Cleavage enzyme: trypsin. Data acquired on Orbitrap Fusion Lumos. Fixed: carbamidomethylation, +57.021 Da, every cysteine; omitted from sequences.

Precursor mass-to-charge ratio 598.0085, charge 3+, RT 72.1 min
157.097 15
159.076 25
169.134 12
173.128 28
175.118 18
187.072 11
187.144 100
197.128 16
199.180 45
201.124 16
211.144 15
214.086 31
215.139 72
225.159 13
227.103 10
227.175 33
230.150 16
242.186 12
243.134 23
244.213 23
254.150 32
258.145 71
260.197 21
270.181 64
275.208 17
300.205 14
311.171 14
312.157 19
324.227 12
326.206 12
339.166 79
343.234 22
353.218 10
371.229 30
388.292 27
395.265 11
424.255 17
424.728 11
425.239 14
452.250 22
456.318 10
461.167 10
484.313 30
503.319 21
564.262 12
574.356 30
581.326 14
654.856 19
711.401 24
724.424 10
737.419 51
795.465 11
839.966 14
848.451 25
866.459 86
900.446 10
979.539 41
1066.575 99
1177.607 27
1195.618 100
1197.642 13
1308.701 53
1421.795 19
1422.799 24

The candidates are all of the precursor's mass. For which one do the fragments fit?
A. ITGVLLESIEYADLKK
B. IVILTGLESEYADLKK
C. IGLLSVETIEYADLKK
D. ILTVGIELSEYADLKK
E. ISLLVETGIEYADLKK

A fits best. Looking at matched b and y ions, we get 17 for A, 8 for B, 11 for C, 13 for D and 9 for E.

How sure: 99%
Fragment annotation:
- int GV, 157.097
- int TG, 159.076
- int SI-CO, 173.128
- int AD, 187.072
- a2, 187.144
- b2-H2O, 197.128
- int LL-CO, 199.180
- int SI, 201.124
- b2, 215.139
- int LL, 227.175
- int LK, 242.186
- int LE, 243.134
- b3-H2O, 254.150
- int TGV, 258.145
- int GVL, 270.181
- y2, 275.208
- a4, 343.234
- b4-H2O, 353.218
- b4, 371.229
- y3, 388.292
- y7-H2O^2, 424.728
- a5, 456.318
- b5, 484.313
- y4, 503.319
- y5, 574.356
- y11^2, 654.856
- y12^2, 711.401
- y6, 737.419
- b8-H2O, 795.465
- y15^2, 839.966
- y7-H2O, 848.451
- y7, 866.459
- y8, 979.539
- y9, 1066.575
- y10-H2O, 1177.607
- y10, 1195.618
- y11, 1308.701
- y12, 1421.795
- y12 13C, 1422.799